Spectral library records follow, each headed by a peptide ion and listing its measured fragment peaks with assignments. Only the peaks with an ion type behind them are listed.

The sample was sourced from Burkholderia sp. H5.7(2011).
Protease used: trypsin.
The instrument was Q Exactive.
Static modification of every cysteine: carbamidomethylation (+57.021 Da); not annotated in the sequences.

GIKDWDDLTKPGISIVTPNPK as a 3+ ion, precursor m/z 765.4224
171.113 0.127 (b2); 226.155 0.372 (y2-H2O); 244.166 0.936 (y2)
341.184 0.234 (y3-NH3); 358.207 0.119 (y3); 396.225 0.148 (b4-H2O)
414.235 0.658 (b4); 438.236 0.221 (y4-NH3); 455.262 0.939 (y4)
556.308 0.539 (y5); 572.319 0.139 (a5); 600.317 0.255 (b5)
655.379 0.643 (y6); 708.717 0.779 (y19^3); 768.465 0.303 (y7)
847.965 0.424 (y16^2); 855.495 1.000 (y8); 941.016 0.447 (y17^2)
998.526 0.820 (y18^2); 1062.577 0.347 (y19^2)
Estimated confidence: 0.99

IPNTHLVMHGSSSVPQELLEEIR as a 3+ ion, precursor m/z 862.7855
183.150 0.040 (a2); 226.119 0.056 (internal PQ); 288.204 0.064 (y2)
325.190 0.019 (b3); 355.162 0.050 (internal PQE); 417.246 0.031 (y3)
522.277 0.044 (b9^2); 546.290 0.060 (y4); 550.787 0.034 (b10^2)
555.297 0.044 (y9-NH3^2); 563.291 0.047 (b5); 563.810 0.316 (y9^2)
594.304 0.045 (b11^2); 628.815 0.048 (b12-H2O^2); 637.819 0.061 (b12^2)
659.376 0.074 (y5); 672.333 0.296 (b13-H2O^2); 676.377 0.039 (b6)
681.339 0.074 (b13^2); 721.865 0.112 (b14-H2O^2); 730.871 0.044 (b14^2)
772.454 0.091 (y6); 775.439 0.051 (b7); 825.089 0.038 (y22^3)
901.505 0.136 (y7); 906.482 0.070 (b8); 1012.529 0.036 (y18^2)
1029.564 0.075 (y8); 1043.536 0.018 (b9); 1081.062 0.052 (y19^2)
1126.613 1.000 (y9); 1188.601 0.050 (y21^2); 1225.669 0.043 (y10)
1237.119 0.032 (y22^2); 1312.705 0.045 (y11); 1361.643 0.018 (b13)
1399.743 0.034 (y12); 1442.723 0.052 (b14-H2O); 1460.727 0.058 (b14)
1543.813 0.058 (y14)
Estimated confidence: 0.99

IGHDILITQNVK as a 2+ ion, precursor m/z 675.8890
110.072 1.000 (Imm-H); 129.103 0.252 (y1-H2O); 130.086 0.175 (y1-NH3)
147.113 0.275 (y1); 308.172 0.145 (b3); 310.115 0.118 (internal GHD)
423.199 0.262 (b4); 536.283 0.205 (b5); 589.332 0.186 (y5)
590.840 0.266 (y10^2); 649.369 0.150 (b6); 702.417 0.165 (y6)
762.448 0.089 (b7); 815.504 0.283 (y7); 928.582 0.187 (y8)
1043.616 0.218 (y9)
Estimated confidence: 0.99

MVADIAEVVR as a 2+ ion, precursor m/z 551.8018
84.045 0.031 (Imm-E-H2O); 86.097 0.291 (Imm-L/I); 102.055 0.024 (Imm-E)
104.053 0.243 (Imm-M); 143.118 0.033 (internal VA-CO); 157.134 0.022 (internal IA-CO)
159.078 0.021 (internal AD-CO); 171.113 0.030 (internal VA); 171.149 0.054 (internal VV-CO)
175.119 0.140 (y1); 185.128 0.021 (internal IA); 187.072 0.025 (internal AD)
199.145 0.022 (internal VV); 201.089 0.020 (internal AE); 201.124 0.029 (internal DI-CO)
203.122 1.000 (a2); 229.119 0.016 (internal DI); 231.117 0.295 (b2)
257.160 0.025 (y2-NH3); 274.188 0.029 (y2); 286.140 0.043 (internal VAD)
300.156 0.058 (internal ADI); 302.154 0.044 (b3); 356.233 0.018 (y3-NH3)
373.256 0.063 (y3); 417.181 0.056 (b4); 502.302 0.070 (y4)
573.337 0.261 (y5); 686.421 0.270 (y6); 801.448 0.216 (y7)
854.471 0.014 (y8-H2O); 855.460 0.014 (y8-NH3); 872.485 0.694 (y8)
928.491 0.014 (b9); 971.554 0.079 (y9)
Estimated confidence: 0.99

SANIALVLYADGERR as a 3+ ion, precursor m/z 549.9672
131.082 0.491 (a2); 136.076 0.143 (Imm-Y); 157.134 0.081 (internal IA-CO)
158.092 0.049 (y1-NH3); 159.077 0.288 (b2); 175.119 0.286 (y1)
185.129 0.130 (internal IA); 185.165 0.097 (internal LV-CO); 186.087 0.062 (internal AN)
200.140 0.480 (internal NI-CO); 213.160 0.079 (internal LV); 228.135 0.301 (internal NI)
235.108 0.033 (internal YA); 259.146 0.120 (y4^2); 273.120 0.214 (b3)
284.197 0.119 (internal ALV); 298.212 0.033 (internal IAL); 299.172 0.094 (internal ANI)
331.221 0.141 (y2); 358.211 0.054 (a4); 386.204 0.042 (b4)
397.278 0.052 (internal IALV); 433.709 0.069 (y7^2); 457.246 0.032 (b5)
490.251 0.142 (y8^2); 517.285 0.278 (y4); 539.786 0.243 (y9^2)
596.328 0.400 (y10^2); 615.279 0.036 (y5-NH3); 631.847 1.000 (y11^2)
686.323 0.060 (y6-NH3); 688.389 0.245 (y12^2); 703.348 0.047 (y6)
736.898 0.086 (y13-NH3^2); 745.411 0.457 (y13^2); 848.399 0.041 (y7-H2O)
849.387 0.107 (y7-NH3); 866.411 0.049 (y7); 961.490 0.043 (y8-H2O)
962.473 0.082 (y8-NH3); 979.498 0.046 (y8)
Estimated confidence: 0.99

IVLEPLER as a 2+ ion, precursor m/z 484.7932
70.066 0.147 (Imm-P); 72.081 0.234 (Imm-V); 86.097 1.000 (Imm-L/I)
102.056 0.013 (Imm-E); 175.119 0.148 (y1); 183.149 0.011 (internal PL-CO)
185.165 0.622 (a2); 211.144 0.013 (internal PL); 213.160 0.333 (b2)
215.139 0.062 (internal LE-CO); 243.134 0.060 (internal LE); 257.653 0.057 (y4^2)
326.244 0.032 (b3); 497.271 0.065 (y4-NH3); 514.298 0.509 (y4)
625.326 0.014 (y5-H2O); 643.340 0.146 (y5); 756.424 0.741 (y6)
855.495 0.118 (y7)
Estimated confidence: 0.99